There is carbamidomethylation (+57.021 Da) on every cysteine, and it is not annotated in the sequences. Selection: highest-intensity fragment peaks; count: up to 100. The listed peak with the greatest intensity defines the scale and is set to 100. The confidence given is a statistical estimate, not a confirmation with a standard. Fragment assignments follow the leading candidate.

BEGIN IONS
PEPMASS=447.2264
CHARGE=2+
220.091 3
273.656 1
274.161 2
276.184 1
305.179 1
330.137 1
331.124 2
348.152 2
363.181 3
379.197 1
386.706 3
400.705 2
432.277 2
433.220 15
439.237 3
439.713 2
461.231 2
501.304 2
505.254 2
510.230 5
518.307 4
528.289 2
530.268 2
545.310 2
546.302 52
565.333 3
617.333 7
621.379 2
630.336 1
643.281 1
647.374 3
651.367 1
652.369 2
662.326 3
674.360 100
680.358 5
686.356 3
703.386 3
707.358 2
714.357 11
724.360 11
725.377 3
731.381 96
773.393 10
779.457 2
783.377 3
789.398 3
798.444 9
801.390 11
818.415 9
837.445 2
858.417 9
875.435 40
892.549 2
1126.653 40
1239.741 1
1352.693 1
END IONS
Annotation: y3 220.091 | b4 2+ 273.656 | a2 276.184 | y4-H2O 330.137 | y4-NH3 331.124 | y4 348.152 | b7-H2O 2+ 400.705 | b3 433.220 | y5 461.231 | a4 518.307 | b4-H2O 528.289 | b4 546.302 | b5 674.360 | a6 703.386 | b6-NH3 714.357 | b6 731.381 | b7-NH3 801.390 | b7 818.415
Possible identities:
1. RFELQGSG (very strong, 99%)
PTMs: none
Elemental formula: C38H60N12O13
Mass error: -2.3 ppm
Matched intensity: 61%
Cleavages seen: 5 of 7
Protein: von Willebrand factor A domain-containing protein 8 (Vwa8, Q8CC88)
Residues: 360-367
Protein's organism: Mus musculus
Measured neutral mass: 892.438 Da
Stretches of unproven order: R1-E3

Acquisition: The biological source of the sample is Mus musculus. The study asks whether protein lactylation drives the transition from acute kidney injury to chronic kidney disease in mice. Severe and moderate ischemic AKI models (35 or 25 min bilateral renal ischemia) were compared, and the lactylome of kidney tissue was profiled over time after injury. Sample details: material: kidney. Digestion was done with trypsin. Mass spectrometer: timsTOF Pro. Processing: isotope clusters collapsed and converted to charge 1; other peaks left as measured.